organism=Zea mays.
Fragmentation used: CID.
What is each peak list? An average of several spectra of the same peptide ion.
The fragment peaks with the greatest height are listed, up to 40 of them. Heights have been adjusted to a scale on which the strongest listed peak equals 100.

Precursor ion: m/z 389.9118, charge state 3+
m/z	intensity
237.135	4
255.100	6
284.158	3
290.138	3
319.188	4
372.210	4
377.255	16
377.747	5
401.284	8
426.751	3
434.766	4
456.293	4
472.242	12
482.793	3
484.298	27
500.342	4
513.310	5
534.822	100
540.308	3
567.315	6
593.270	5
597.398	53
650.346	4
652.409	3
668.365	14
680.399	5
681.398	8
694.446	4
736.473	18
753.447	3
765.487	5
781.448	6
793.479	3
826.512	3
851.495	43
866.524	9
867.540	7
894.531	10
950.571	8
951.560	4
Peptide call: VTVDRPVIIR (99%)
PTMs: none
Formula: C52H94N16O14
Bonds covered: 7 of 9
Order not shown by the fragments: I8-R10
Assignments:
y9++	534.822
y5+	597.398
y7-NH3+	851.495
y8++	484.298
y6-NH3+	736.473
y6++	377.255
b6+	668.365
TVDR internal	472.242
y8-NH3+	950.571
y3+	401.284
y7++	434.766
b6-H2O+	650.346
y4+	500.342
y8-NH3+ isotope	951.560